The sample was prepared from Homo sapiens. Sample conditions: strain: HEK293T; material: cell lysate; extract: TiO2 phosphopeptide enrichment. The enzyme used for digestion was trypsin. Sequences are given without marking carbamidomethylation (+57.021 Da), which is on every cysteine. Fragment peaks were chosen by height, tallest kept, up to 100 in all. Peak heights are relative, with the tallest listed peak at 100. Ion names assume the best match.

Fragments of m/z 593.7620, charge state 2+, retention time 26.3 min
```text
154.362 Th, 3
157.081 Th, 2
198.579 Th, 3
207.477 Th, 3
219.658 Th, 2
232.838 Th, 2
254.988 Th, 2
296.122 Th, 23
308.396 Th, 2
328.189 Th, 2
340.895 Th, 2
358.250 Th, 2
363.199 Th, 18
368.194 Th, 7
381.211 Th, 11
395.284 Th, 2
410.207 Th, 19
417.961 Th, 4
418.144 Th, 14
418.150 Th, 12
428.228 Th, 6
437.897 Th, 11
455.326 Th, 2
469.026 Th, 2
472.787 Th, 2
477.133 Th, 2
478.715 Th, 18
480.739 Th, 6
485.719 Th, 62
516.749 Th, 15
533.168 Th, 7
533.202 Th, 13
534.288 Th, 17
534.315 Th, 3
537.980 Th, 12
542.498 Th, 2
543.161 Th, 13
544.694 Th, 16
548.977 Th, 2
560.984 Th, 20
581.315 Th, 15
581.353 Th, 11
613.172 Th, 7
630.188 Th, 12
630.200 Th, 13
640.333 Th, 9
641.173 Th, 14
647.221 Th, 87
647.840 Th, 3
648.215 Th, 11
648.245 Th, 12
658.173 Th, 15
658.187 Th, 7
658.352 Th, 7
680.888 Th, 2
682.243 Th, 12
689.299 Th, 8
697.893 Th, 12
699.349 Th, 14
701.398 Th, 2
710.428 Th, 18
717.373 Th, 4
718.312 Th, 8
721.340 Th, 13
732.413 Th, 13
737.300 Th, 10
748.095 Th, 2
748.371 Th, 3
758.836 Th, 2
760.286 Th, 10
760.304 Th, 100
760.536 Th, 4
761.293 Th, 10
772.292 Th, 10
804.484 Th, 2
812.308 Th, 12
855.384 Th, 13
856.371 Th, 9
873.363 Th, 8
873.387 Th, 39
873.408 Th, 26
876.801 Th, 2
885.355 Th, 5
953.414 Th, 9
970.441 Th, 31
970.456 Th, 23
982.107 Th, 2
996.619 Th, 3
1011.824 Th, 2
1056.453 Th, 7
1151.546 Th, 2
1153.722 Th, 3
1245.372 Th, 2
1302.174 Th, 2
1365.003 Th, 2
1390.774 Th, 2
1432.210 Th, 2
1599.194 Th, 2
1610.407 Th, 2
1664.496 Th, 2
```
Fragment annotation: {"418.15": "y2 +Y[+79.9663]R", "647.22": "y4 +ND", "760.30": "y5 +L", "873.39": "y6 +L", "970.44": "y7 +P", "485.72": "y7++", "630.19": "y4-NH3", "855.38": "y6-H2O", "856.37": "y6-NH3", "953.41": "y7-NH3", "296.12": "b3-H2O"}
First choice: ESPLLNDY[+79.9663]R
Certainty: 0.99
Molecular formula: C48H76N13O20P | Theoretical neutral mass: 1185.5067 Da | Precursor error: +2.3 ppm | Backbone bonds with an ion: 5 of 8 | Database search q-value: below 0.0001 | Measured neutral mass: 1185.509 Da